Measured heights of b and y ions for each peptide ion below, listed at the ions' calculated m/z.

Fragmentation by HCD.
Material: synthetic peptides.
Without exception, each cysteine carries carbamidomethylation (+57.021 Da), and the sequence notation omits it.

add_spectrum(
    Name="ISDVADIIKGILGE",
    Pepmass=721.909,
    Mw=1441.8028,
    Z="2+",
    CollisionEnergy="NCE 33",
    mz_array=[148.060, 201.123, 205.082, 316.150, 318.166, 415.219, 486.256, 488.271, 563.329, 601.283, 616.366, 714.367, 729.451, 827.451, 842.535, 955.546, 957.562, 1012.567, 1028.599, 1125.651, 1127.667, 1238.735, 1242.694, 1329.726],
    intensity_array=[28, 37, 47, 100, 18, 13, 11, 4, 4, 33, 58, 21, 42, 5, 16, 3, 34, 35, 51, 22, 8, 3, 9, 16],
    label=["y1", "b2", "y2", "b3", "y3", "b4", "b5", "y5", "b11^2", "b6", "y6", "b7", "y7", "b8", "y8", "b9", "y9", "b10", "y10", "b11", "y11", "b12", "y12", "y13"]
)

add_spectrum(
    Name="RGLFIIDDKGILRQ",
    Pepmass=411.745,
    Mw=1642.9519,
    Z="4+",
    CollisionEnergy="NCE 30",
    mz_array=[147.076, 294.187, 303.178, 327.214, 353.205, 357.735, 415.248, 416.262, 472.762, 474.282, 529.304, 529.803, 558.314, 586.367, 587.366, 714.462, 829.489, 944.516],
    intensity_array=[6, 1, 10, 17, 1, 25, 37, 31, 94, 4, 39, 28, 2, 90, 100, 11, 8, 9],
    label=["y1", "b5^2", "y2", "b3", "y9^3", "y6^2", "y7^2", "y3", "y8^2", "b4", "y9^2", "b9^2", "b10^2", "y5", "b5", "y6", "y7", "y8"]
)

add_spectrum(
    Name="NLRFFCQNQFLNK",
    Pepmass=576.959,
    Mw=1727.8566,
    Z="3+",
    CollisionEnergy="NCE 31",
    mz_array=[147.113, 228.134, 261.156, 266.156, 339.690, 374.240, 382.208, 384.235, 419.705, 483.734, 521.308, 526.253, 531.304, 540.756, 604.785, 649.367, 678.372, 734.861, 751.372, 763.410, 807.914, 838.403, 891.468, 966.461, 1051.499, 1080.504, 1208.563, 1355.631],
    intensity_array=[36, 24, 97, 2, 7, 47, 2, 38, 15, 5, 64, 5, 36, 13, 19, 33, 100, 5, 41, 57, 9, 44, 19, 24, 7, 10, 6, 4],
    label=["y1", "b2", "y2", "b4^2", "b5^2", "y3", "y6^2", "b3", "b6^2", "b7^2", "y4", "y8^2", "b4", "b8^2", "b9^2", "y5", "b5", "b11^2", "y11^2", "y6", "y12^2", "b6", "y7", "b7", "y8", "b8", "b9", "b10"]
)

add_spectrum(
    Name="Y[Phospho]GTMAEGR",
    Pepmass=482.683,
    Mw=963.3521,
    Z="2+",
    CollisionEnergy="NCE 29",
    mz_array=[175.119, 232.140, 282.134, 301.058, 361.183, 402.106, 432.220, 563.261, 664.308, 721.330],
    intensity_array=[3, 36, 2, 15, 35, 37, 100, 62, 21, 20],
    label=["y1", "y2", "y5^2", "b2", "y3", "b3", "y4", "y5", "y6", "y7"]
)

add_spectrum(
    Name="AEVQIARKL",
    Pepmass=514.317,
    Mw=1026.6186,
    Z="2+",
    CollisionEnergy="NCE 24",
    mz_array=[132.102, 201.087, 260.197, 300.155, 364.742, 414.277, 416.298, 428.214, 448.769, 478.798, 487.335, 541.298, 600.419, 612.335, 728.478, 768.436, 827.546, 896.531],
    intensity_array=[2, 48, 7, 19, 12, 100, 9, 17, 12, 17, 37, 10, 41, 1, 50, 9, 28, 2],
    label=["y1", "b2", "y2", "b3", "y6^2", "y7^2", "y3", "b4", "b8^2", "y8^2", "y4", "b5", "y5", "b6", "y6", "b7", "y7", "b8"]
)

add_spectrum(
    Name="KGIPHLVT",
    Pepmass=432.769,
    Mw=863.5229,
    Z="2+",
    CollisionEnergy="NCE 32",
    mz_array=[110.071, 120.066, 186.124, 219.134, 267.163, 299.208, 323.705, 373.240, 396.261, 469.277, 533.319, 566.330, 646.404, 736.435, 745.472],
    intensity_array=[12, 9, 2, 14, 70, 10, 39, 7, 9, 4, 100, 14, 24, 3, 3],
    label=["imm H", "y1", "b2", "y2", "b5^2", "b3", "b6^2", "b7^2", "b4", "y4", "b5", "y5", "b6", "y7", "b7"]
)